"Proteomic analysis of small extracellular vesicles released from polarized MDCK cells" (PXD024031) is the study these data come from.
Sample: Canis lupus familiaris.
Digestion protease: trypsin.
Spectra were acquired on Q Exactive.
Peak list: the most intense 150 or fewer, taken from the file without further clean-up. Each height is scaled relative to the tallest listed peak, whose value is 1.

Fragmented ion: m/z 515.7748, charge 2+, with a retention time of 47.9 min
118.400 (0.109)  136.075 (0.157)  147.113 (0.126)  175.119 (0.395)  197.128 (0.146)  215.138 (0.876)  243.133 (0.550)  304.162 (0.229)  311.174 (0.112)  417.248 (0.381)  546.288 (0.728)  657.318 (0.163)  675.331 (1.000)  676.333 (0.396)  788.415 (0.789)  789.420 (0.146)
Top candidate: ELLEEIER - very high, 99%
Precursor error: +0.8 ppm
Intensity explained: 90%
Backbone bonds with an ion: 6 of 7
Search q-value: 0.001
Organism: Canis lupus
Neutral mass: 1029.535 Da
Stretches of unproven order: E1-L2
Peak labels: 675.331: y5+; 215.138: a2+; 788.415: y6+; 546.288: y4+; 243.133: b2+; 676.333: y5+ iso1; 175.119: y1+; 417.248: y3+; 304.162: y2+; 657.318: y5-H2O+; 789.420: y6+ iso1